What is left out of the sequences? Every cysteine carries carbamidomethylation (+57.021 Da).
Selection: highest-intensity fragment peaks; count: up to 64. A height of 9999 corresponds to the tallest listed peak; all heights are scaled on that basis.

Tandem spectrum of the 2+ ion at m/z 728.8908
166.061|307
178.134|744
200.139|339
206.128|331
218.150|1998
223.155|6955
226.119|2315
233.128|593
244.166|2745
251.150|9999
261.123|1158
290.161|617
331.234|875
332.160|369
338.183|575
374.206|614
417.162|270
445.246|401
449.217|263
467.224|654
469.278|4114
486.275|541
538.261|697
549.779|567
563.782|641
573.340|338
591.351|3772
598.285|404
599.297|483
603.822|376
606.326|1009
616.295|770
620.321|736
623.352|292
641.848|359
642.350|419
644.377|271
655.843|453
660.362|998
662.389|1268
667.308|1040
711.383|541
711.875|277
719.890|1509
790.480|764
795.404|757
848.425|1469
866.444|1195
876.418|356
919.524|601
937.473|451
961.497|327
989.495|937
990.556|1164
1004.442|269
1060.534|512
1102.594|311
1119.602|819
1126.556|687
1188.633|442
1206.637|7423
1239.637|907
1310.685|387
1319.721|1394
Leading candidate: not identified

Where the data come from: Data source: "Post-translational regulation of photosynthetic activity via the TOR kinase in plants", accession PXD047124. The sample material stems from Nicotiana benthamiana. Sample conditions: material: leaf; treatment: vehicle (DMSO). Peptides were produced with trypsin as the protease. Fragment spectra were generated by HCD and measured on Q Exactive.